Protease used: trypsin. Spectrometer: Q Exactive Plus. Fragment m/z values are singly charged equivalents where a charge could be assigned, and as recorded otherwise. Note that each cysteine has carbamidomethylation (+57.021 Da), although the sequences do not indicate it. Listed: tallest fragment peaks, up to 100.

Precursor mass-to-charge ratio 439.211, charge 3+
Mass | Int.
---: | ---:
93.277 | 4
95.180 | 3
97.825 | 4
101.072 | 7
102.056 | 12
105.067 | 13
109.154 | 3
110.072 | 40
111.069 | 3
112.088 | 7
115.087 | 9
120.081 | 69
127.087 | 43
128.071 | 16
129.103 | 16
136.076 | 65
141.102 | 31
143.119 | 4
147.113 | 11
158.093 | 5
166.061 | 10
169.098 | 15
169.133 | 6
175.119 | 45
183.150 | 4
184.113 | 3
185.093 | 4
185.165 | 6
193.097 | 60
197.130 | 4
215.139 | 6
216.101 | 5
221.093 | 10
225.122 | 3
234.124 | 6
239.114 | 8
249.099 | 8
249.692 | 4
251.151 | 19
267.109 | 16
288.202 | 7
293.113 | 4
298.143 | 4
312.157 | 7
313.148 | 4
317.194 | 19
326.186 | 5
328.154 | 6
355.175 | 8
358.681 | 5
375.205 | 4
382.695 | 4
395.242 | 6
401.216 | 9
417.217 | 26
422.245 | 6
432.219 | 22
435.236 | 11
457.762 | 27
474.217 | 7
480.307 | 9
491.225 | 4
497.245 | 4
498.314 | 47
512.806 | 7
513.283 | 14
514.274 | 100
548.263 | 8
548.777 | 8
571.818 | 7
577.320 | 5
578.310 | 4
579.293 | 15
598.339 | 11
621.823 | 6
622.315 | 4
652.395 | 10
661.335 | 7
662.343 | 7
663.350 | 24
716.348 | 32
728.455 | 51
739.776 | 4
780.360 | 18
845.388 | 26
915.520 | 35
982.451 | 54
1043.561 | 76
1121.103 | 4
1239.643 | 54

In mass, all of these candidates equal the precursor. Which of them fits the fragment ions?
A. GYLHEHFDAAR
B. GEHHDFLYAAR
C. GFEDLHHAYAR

A fits best.

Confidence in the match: secure
Fragment annotation: Imm-E = 102.06, Imm-H = 110.07, Imm-R-NH3 = 112.09, Imm-F = 120.08, Imm-Y = 136.08, y1-NH3 = 158.09, y1 = 175.12, a2 = 193.10, b2 = 221.09, y3 = 317.19, y8 3+ = 328.15, y6 2+ = 358.68, y4 = 432.22, y9 2+ = 548.26, y5 = 579.29, y6 = 716.35, y7 = 845.39, y8 = 982.45